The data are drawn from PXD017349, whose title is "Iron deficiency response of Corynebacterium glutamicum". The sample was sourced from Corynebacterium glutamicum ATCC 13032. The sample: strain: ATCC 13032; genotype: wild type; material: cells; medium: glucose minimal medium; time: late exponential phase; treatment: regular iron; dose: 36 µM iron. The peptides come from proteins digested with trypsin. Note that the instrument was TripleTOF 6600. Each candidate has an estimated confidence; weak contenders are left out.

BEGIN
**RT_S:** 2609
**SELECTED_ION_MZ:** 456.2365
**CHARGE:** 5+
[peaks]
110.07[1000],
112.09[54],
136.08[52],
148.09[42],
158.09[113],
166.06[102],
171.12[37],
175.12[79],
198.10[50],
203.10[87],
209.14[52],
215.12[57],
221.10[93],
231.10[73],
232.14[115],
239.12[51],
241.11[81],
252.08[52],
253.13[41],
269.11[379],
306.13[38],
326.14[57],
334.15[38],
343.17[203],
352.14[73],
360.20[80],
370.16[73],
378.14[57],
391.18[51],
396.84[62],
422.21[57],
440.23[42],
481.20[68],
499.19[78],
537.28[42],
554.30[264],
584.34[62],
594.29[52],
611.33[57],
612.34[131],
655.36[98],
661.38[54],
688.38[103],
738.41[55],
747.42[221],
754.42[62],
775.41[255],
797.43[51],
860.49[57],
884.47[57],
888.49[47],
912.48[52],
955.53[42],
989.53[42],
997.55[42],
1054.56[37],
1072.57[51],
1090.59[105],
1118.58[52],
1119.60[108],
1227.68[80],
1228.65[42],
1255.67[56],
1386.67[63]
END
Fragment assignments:
y1 +R 175.12
y2 +G 232.14
y3 +Q 360.20
y5 +PP 554.30
y6 +T 655.36
y7 +V 754.42
y9 +YH 1054.56
b2 +MH 269.11
b3 +T 370.16
b4 +E 499.19
b12 1386.67
y1-NH3 158.09
y3-NH3 343.17
y4-NH3 440.23
y5-NH3 537.28
b3-H2O 352.14
b4-H2O 481.20
a2 241.11
int(TE-CO) 203.10
int(HT-H2O) 221.10
int(TE) 231.10
int(HT) 239.12
Imm-H 110.07
Imm-Y 136.08
Putative peptide: MHTELSSLRPAYHVTPPQGR
Confidence in the match: firm, 99%
Close rivals: none in contention
Mods: none | Elemental formula: C99H157N31O29S | Theoretical neutral mass: 2276.1484 Da | Mass error: -1.0 ppm | Protein: beta-fructofuranosidase (Cgl2643, Q8NMD5) | Position in protein: 5-24 | Neutral mass: 2276.146 Da | Order taken from the database: M1-H2, L5-A11